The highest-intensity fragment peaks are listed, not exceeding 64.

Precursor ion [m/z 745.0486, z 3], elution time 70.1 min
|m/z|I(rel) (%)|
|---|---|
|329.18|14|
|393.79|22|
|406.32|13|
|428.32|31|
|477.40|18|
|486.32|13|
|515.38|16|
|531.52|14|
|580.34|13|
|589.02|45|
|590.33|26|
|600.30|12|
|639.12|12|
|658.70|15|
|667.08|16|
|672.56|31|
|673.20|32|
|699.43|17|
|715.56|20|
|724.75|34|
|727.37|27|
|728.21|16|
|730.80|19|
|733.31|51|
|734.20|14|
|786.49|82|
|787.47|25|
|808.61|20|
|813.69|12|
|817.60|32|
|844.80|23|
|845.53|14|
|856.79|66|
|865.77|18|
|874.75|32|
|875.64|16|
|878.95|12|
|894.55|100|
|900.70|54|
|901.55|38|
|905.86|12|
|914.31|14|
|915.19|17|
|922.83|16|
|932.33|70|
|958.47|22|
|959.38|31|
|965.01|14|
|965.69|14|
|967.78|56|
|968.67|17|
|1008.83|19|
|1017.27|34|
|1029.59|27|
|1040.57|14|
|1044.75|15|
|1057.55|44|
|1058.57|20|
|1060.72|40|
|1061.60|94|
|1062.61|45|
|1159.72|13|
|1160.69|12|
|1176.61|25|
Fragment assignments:
m/z 406.32: y4
m/z 477.40: y5 +A
m/z 590.33: y6 +L
m/z 786.49: y8 +PV
m/z 393.79: y8 2+
m/z 900.70: y9 +N
m/z 1029.59: y10 +E
m/z 515.38: y10 2+
m/z 1176.61: y11 +F
m/z 589.02: y11 2+
m/z 667.08: y13 2+ +GV
m/z 817.60: y16 2+ +GPM[Oxidation]
m/z 874.75: y17 2+ +N
m/z 967.78: y18 2+ +W
m/z 1017.27: y19 2+ +V
m/z 486.32: b4
m/z 600.30: b5 +N
m/z 958.47: b9
m/z 1057.55: b10 +V
m/z 724.75: b13 2+ +FEN
m/z 878.95: b16 2+ +PVL
m/z 965.01: b18 2+ +AT
m/z 808.61: y16-H2O 2+
m/z 715.56: b13-H2O 2+
m/z 787.47: y8 isotope
m/z 901.55: y9 isotope
m/z 1058.57: b10 isotope
Best match: TVVWNGPM[Oxidation]GVFENPVLATGTK
Estimated probability: 0.99
Mods: oxidation on M8 | Chemical formula: C101H157N25O30S | Theoretical neutral mass: 2232.1249 Da | Precursor error: -0.4 ppm | Bonds covered: 14 of 20 | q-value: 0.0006 | Species: Butyrivibrio fibrisolvens | Neutral mass: 2232.124 Da

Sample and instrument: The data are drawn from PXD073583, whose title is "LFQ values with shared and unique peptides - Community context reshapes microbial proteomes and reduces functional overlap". Sample details: medium: YCFA medium. The protein sample was treated with trypsin for digestion. Dissociation method: CID. Fragment tolerance: 0.5 m/z.